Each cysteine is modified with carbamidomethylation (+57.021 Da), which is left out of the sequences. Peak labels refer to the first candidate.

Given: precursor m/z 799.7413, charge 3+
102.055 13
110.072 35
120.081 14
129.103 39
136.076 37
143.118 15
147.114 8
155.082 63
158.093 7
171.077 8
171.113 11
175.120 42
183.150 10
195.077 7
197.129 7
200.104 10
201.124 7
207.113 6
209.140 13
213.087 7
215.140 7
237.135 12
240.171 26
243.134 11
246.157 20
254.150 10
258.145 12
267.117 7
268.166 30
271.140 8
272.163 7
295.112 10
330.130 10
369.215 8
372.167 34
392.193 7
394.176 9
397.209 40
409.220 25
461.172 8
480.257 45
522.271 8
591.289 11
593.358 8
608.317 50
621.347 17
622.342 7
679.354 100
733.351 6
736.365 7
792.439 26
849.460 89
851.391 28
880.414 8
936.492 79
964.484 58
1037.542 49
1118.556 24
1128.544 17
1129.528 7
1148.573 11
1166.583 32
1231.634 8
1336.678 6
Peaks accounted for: 175.120 is y1 | 246.157 is y2 | 409.220 is y3 | 480.257 is y4 | 608.317 is y5 | 679.354 is y6 | 792.439 is y7 | 849.460 is y8 | 936.492 is y9 | 1037.542 is y10 | 1166.583 is y11 | 1336.678 is y13 | 522.271 is b4 | 621.347 is b5 | 736.365 is b6 | 851.391 is b7 | 964.484 is b8 | 1118.556 is b10 | 1231.634 is b11 | 158.093 is y1-NH3 | 392.193 is y3-NH3 | 591.289 is y5-NH3 | 1148.573 is y11-H2O | 143.118 is int(GI-CO) | 155.082 is int(PG) | 171.113 is int(GI) | 200.104 is int(AQ) | 215.140 is int(IE-CO) | 243.134 is int(IE) | 258.145 is int(SGL) | 267.117 is int(YM-CO) | 268.166 is int(IPG) | 271.140 is int(AQA) | 295.112 is int(YM) | 330.130 is int(VDD) | 397.209 is int(PGIE) | 461.172 is int(MVDD) | 102.055 is imm E | 136.076 is imm Y
Candidates:
  KVYMVDDIPGIETSGLAQAYAR (99%)
Modifications: none | Formula: C106H169N27O34S | Mass error: -1.1 ppm | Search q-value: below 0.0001 | Protein: Bifunctional purine biosynthesis protein (ad-5, Q7SDI1) | Location: 284-305 | Protein's organism: Neurospora crassa | Neutral mass: 2396.202 Da | Order taken from the database: K1-M4

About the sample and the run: Sampled organism(s): Neurospora crassa. Sample details: strain: FGSC 2489; genotype: wild type; medium: Vogel's salts, pre-grown on 2% sucrose; treatment: cellobiose; dose: 0.5%; time: 2 minute. Digest: trypsin. The mass spectrometer used for acquisition was Q Exactive.